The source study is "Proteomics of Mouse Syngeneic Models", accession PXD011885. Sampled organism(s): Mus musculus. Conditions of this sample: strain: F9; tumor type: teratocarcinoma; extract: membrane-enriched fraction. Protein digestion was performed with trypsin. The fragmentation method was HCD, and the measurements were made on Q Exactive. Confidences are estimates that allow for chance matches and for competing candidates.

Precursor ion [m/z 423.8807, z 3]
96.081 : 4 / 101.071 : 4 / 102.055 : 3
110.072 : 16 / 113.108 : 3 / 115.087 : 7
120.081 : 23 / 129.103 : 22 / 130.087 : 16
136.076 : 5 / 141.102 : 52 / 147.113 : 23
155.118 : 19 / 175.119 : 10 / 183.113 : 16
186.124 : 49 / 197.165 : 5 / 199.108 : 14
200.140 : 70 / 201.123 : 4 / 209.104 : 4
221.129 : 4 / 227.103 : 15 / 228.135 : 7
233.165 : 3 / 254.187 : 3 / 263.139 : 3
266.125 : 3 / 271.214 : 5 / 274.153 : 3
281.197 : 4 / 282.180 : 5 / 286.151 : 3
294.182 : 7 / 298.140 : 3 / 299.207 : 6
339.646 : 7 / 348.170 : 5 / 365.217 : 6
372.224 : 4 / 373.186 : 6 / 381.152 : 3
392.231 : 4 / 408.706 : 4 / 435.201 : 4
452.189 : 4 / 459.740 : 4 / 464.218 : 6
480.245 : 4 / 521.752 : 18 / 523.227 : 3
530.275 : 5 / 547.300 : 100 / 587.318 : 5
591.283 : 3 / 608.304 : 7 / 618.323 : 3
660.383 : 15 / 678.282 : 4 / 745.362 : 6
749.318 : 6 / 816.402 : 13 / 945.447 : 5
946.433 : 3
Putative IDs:
1. NIPEAHQDAFK (prob. 0.99)
Calculated mass: 1268.6149 Da | Matched intensity: 44% | Cleavages seen: 9 of 10 | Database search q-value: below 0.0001 | Protein: ATP-dependent zinc metalloprotease YME1L1 (Yme1l1, O88967) | Taxon: Mus musculus | Neutral mass: 1268.620 Da | Order not shown by the fragments: N1-I2
Peaks accounted for:
ion	m/z
a2	200.140
F immonium	120.081
y1	147.113
y1-H2O	129.103
y9²⁺	521.752
y1-NH3	130.087
y3²⁺	183.113
H immonium	110.072
y7	816.402
b2	228.135
y5	608.304
y2	294.182
y6	745.362
y6²⁺	373.186
y3	365.217
y8-H2O²⁺	464.218
y9³⁺	348.170
y8	945.447
int. PEAHQD	678.282
int. PEAH	435.201
Q immonium	101.071
y7²⁺	408.706
y4	480.245
int. AHQD	452.189
int. PEA	298.140
y5-NH3	591.283
E immonium	102.055
int. HQD	381.152